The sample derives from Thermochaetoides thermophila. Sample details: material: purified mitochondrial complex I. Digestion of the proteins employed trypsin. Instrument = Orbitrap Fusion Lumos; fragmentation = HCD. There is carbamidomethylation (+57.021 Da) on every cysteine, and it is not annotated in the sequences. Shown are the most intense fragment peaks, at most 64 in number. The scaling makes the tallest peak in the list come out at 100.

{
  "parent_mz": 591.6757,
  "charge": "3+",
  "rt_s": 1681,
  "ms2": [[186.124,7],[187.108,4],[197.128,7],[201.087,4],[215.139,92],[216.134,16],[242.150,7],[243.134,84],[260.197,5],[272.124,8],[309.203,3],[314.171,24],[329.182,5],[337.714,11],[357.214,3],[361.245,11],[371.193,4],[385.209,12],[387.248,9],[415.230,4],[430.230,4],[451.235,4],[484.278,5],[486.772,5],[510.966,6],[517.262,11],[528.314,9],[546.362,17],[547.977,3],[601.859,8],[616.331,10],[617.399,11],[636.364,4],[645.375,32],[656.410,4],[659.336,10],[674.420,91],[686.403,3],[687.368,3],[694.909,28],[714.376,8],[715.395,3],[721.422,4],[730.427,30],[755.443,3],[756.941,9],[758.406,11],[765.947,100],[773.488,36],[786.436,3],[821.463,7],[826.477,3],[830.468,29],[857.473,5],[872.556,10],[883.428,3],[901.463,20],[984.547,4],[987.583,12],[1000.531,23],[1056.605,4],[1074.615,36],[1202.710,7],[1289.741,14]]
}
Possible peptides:
- LEAAVSKSDVVGAGKTLK | 0.99
Mods: none
Formula: C77H137N21O26
Calculated monoisotopic mass: 1772.0044 Da
Precursor error: +0.5 ppm
Share of listed intensity explained: 89%
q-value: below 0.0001
From protein: ATP synthase subunit 5, mitochondrial (CTHT_0005850, G0RY90)
Precursor neutral mass: 1772.005 Da
Stretches of unproven order: G14-K15, L17-K18
Peak identities: {"y2": 260.197, "y3": 361.245, "y5": 546.362, "y6": 617.399, "y6 2+": 309.203, "y7": 674.420, "y7 2+": 337.714, "y8": 773.488, "y8 2+": 387.248, "y9": 872.556, "y10": 987.583, "y11": 1074.615, "y12": 1202.710, "y12 2+": 601.859, "y13": 1289.741, "y13 2+": 645.375, "y14 2+": 694.909, "y15 2+": 730.427, "y16 2+": 765.947, "y16 3+": 510.966, "y17 2+": 830.468, "b2": 243.134, "b3": 314.171, "b4": 385.209, "b5": 484.278, "b8": 786.436, "b9": 901.463, "b9 2+": 451.235, "b10": 1000.531, "y7-H2O": 656.410, "y11-H2O": 1056.605, "y13-H2O 2+": 636.364, "y15-H2O 2+": 721.422, "y16-H2O 2+": 756.941, "y17-H2O 2+": 821.463, "a2": 215.139, "a4": 357.214, "internal GK": 186.124, "internal VS": 187.108, "internal EA": 201.087, "internal SK": 216.134, "internal AAV": 242.150, "internal EAA": 272.124, "internal AAVS": 329.182, "internal EAAV": 371.193, "internal KSDV": 430.230}